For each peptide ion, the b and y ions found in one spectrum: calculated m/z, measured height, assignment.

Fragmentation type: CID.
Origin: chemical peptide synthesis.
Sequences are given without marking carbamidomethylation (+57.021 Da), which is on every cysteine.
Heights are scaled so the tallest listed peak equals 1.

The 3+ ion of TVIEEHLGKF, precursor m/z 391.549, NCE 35
mz 201.123 abund 0.11 <b2>
mz 430.219 abund 0.02 <y7^2>
mz 486.761 abund 1.00 <y8^2>
mz 536.295 abund 0.02 <y9^2>

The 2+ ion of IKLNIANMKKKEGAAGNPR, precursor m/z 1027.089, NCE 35
mz 355.270 abund 0.02 <b3>
mz 386.215 abund 0.03 <y3>
mz 443.236 abund 0.07 <y4>
mz 469.313 abund 0.06 <b4>
mz 514.273 abund 0.13 <y5>
mz 582.397 abund 0.10 <b5>
mz 585.310 abund 0.07 <y6>
mz 642.332 abund 0.81 <y7>
mz 643.854 abund 0.04 <y12^2>
mz 653.434 abund 0.11 <b6>
mz 700.875 abund 0.02 <y13^2>
mz 706.426 abund 0.01 <b12^2>
mz 736.394 abund 0.07 <y14^2>
mz 767.477 abund 0.10 <b7>
mz 771.374 abund 0.68 <y8>
mz 792.936 abund 0.07 <y15^2>
mz 805.974 abund 0.01 <b15^2>
mz 834.485 abund 0.02 <b16^2>
mz 849.957 abund 0.40 <y16^2>
mz 891.506 abund 0.09 <b17^2>
mz 898.518 abund 0.39 <b8>
mz 899.469 abund 0.98 <y9>
mz 906.499 abund 1.00 <y17^2>
mz 940.033 abund 0.06 <b18^2>
mz 970.547 abund 0.23 <y18^2>
mz 1154.708 abund 0.34 <b10>
mz 1155.659 abund 0.81 <y11>
mz 1282.803 abund 0.30 <b11>
mz 1286.700 abund 0.29 <y12>
mz 1400.743 abund 0.45 <y13>
mz 1411.845 abund 0.25 <b12>
mz 1468.867 abund 0.03 <b13>
mz 1471.780 abund 0.60 <y14>
mz 1539.904 abund 0.07 <b14>
mz 1584.864 abund 0.11 <y15>
mz 1610.941 abund 0.10 <b15>
mz 1667.963 abund 0.02 <b16>
mz 1698.907 abund 0.06 <y16>
mz 1782.005 abund 0.07 <b17>
mz 1811.991 abund 0.02 <y17>

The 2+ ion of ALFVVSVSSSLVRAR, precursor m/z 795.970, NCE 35
mz 246.156 abund 0.10 <y2>
mz 332.197 abund 0.92 <b3>
mz 402.257 abund 0.10 <y3>
mz 431.265 abund 0.54 <b4>
mz 438.257 abund 0.10 <y8^2>
mz 487.791 abund 0.13 <y9^2>
mz 501.326 abund 0.21 <y4>
mz 530.334 abund 0.18 <b5>
mz 531.307 abund 0.28 <y10^2>
mz 580.841 abund 0.28 <y11^2>
mz 614.410 abund 0.18 <y5>
mz 617.366 abund 0.15 <b6>
mz 630.375 abund 0.46 <y12^2>
mz 673.396 abund 0.10 <b13^2>
mz 701.442 abund 0.28 <y6>
mz 703.909 abund 0.87 <y13^2>
mz 708.914 abund 0.05 <b14^2>
mz 716.434 abund 0.28 <b7>
mz 760.451 abund 0.21 <y14^2>
mz 788.474 abund 0.23 <y7>
mz 803.466 abund 0.05 <b8>
mz 875.506 abund 0.74 <y8>
mz 890.498 abund 0.03 <b9>
mz 974.574 abund 0.33 <y9>
mz 1061.606 abund 1.00 <y10>
mz 1160.675 abund 0.49 <y11>
mz 1259.743 abund 0.13 <y12>
mz 1345.784 abund 0.36 <b13>
mz 1406.811 abund 0.05 <y13>
mz 1416.821 abund 0.54 <b14>

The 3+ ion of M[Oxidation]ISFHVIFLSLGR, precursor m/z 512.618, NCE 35
mz 175.119 abund 0.04 <y1>
mz 232.140 abund 0.07 <y2>
mz 261.127 abund 0.10 <b2>
mz 273.174 abund 0.03 <y5^2>
mz 316.647 abund 0.06 <b5^2>
mz 345.224 abund 0.34 <y3>
mz 346.708 abund 0.07 <y6^2>
mz 348.159 abund 0.04 <b3>
mz 366.181 abund 0.27 <b6^2>
mz 403.250 abund 0.03 <y7^2>
mz 422.723 abund 0.24 <b7^2>
mz 432.257 abund 0.84 <y4>
mz 452.784 abund 0.06 <y8^2>
mz 495.227 abund 0.33 <b4>
mz 496.257 abund 0.36 <b8^2>
mz 521.314 abund 0.06 <y9^2>
mz 545.341 abund 0.21 <y5>
mz 552.799 abund 0.48 <b9^2>
mz 594.848 abund 0.09 <y10^2>
mz 596.315 abund 0.21 <b10^2>
mz 632.286 abund 0.09 <b5>
mz 638.364 abund 1.00 <y11^2>
mz 652.857 abund 0.03 <b11^2>
mz 692.409 abund 0.43 <y6>
mz 694.906 abund 0.13 <y12^2>
mz 731.354 abund 0.18 <b6>
mz 805.493 abund 0.13 <y7>
mz 844.439 abund 0.12 <b7>
mz 904.561 abund 0.03 <y8>
mz 991.507 abund 0.19 <b8>